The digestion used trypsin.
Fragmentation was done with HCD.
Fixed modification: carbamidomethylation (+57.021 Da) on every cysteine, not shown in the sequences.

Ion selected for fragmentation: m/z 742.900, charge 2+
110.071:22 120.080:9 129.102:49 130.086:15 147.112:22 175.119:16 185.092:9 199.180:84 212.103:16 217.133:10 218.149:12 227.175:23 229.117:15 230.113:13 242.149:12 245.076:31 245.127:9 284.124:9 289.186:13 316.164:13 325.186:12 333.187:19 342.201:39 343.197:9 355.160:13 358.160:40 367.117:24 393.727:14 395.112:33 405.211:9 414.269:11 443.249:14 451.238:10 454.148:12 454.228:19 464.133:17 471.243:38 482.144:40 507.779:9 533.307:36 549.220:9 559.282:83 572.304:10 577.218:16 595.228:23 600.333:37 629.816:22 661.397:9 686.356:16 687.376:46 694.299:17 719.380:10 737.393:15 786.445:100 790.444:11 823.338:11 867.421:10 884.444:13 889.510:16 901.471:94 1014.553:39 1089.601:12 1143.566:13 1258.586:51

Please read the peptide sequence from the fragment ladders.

A neutral mass of 1483.785 Da follows from the precursor at m/z 742.900 with charge 2+.

From the C-terminus, the y series, with water plus one proton (19.018) as its origin:
y1 175.119: +156.101 = R
y3 333.187: +158.068 = a gap (could be A + S, or G + T, in either order)
y5 559.282: +226.095 = a gap (could be E + P, in either order)
y6 687.376: +128.094 = K
y7 786.445: +99.069 = V
y8 901.471: +115.026 = tentatively D
y9 1014.553: +113.082 = L/I
From the final y ion to the whole peptide (MH+): 470.24 = unidentified residues

Start at 1.007 (a proton) and follow the b series from the N-terminus:
b2 227.175: +226.168 = tentatively L/I + L/I
b3 342.201: +115.026 = D
b4 471.243: +129.042 = E

Together the steps give {226.168}DEL{115.026}VK{226.095}{158.068}R, with each open stretch written as its mass. Mass does not tell L from I, so L stands for either.

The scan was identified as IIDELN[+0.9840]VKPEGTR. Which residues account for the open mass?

II accounts for the 226.168 gap (calc. 226.168).
N[+0.9840] accounts for the 115.026 gap (calc. 115.027).
PE accounts for the 226.095 gap (calc. 226.095).
GT accounts for the 158.068 gap (calc. 158.069).
Whole peptide: calculated 1483.788 Da, measured 1483.785.

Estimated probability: 0.99
Interpreted peaks:
mz,ion
175.119,y1
199.180,a2
227.175,b2
229.117,internal-ID
245.076,internal-DE
284.124,internal-PEG
316.164,y3-17
333.187,y3
342.201,b3
343.197,internal-N[+0.9840]VK
358.160,internal-IDE
393.727,y7(2+)
443.249,a4
451.238,y8(2+)
471.243,b4
507.779,y9(2+)
559.282,y5
572.304,y10(2+)
629.816,y11(2+)
686.356,y12(2+)
687.376,y6
786.445,y7
884.444,y8-17
901.471,y8
1014.553,y9